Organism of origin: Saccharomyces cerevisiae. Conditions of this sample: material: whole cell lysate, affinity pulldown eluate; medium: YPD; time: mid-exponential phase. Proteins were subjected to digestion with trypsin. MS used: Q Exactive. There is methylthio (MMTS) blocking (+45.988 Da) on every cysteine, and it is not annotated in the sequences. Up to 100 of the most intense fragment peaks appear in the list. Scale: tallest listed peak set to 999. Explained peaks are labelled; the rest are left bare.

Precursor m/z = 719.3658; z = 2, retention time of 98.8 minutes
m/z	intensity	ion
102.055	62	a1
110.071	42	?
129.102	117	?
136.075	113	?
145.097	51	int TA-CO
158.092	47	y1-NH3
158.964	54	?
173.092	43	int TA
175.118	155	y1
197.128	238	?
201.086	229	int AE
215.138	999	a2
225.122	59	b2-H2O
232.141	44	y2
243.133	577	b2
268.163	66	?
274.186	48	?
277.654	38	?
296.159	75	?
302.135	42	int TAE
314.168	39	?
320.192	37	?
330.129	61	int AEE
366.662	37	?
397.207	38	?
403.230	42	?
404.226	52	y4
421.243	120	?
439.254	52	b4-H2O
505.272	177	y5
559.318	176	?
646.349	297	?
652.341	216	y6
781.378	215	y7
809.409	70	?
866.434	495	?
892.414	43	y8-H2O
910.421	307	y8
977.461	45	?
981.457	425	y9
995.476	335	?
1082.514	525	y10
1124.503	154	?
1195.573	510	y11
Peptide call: EIITAEEFTTAGR 0.99
Error: +1.6 ppm | Intensity explained: 65% | Backbone bonds with an ion: 10 of 12 | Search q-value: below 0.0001 | Source protein: Urea active transporter (DUR3, P33413) | Taxon: Saccharomyces cerevisiae | Measured neutral mass: 1436.717 Da | Residues whose order the peaks leave open: E1-I2, T10-A11